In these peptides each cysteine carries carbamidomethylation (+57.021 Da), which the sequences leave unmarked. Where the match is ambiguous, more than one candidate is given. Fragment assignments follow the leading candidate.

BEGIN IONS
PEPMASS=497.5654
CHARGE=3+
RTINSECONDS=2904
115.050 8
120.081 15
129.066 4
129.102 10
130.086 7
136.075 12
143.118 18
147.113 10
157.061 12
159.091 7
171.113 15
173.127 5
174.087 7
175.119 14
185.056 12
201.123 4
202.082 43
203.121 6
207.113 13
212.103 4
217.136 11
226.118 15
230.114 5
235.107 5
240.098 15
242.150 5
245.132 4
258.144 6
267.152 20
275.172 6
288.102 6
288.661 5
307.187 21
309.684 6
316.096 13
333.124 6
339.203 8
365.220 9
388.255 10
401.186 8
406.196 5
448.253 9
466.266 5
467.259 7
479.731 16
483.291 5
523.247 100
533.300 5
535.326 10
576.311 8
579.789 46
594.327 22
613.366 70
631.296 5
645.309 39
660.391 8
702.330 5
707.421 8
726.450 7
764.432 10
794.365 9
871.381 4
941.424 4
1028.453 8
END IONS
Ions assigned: y1 = 175.119; y4 = 533.300; y4^2+ = 267.152; y6^2+ = 406.196; y7^2+ = 479.731; y8^2+ = 523.247; y9^2+ = 579.789; y10^2+ = 645.309; y11^2+ = 702.330; b2 = 202.082; b3 = 333.124; y5-NH3 = 631.296; y6-NH3 = 794.365; y7-NH3 = 941.424; y8-NH3 = 1028.453; b2-NH3 = 185.056; b3-NH3 = 316.096; a2 = 174.087; internal-IS-CO = 173.127; internal-IS = 201.123; internal-SF-CO = 207.113; internal-MI-CO = 217.136; internal-SF = 235.107; internal-MI = 245.132; imm(F) = 120.081; imm(Y) = 136.075
Sequence: SNMISFYDMARR, secure, 99%
Theoretical neutral mass: 1489.6806 Da
Precursor error: -4.2 ppm
Bonds covered: 8 of 11
Cleavage: one end was not made by the enzyme

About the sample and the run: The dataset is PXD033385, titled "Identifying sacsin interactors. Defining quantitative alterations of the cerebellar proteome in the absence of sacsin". Organisms in this study: Homo sapiens and Mus musculus. Recorded for this sample: strain: C57BL/6; material: cerebellum; genotype: Sacs knockout; extract: whole tissue lysate (8 M urea); method: Orbitrap Exploris 480. Proteins were cut into peptides with trypsin. Tandem mass spectra were obtained by HCD.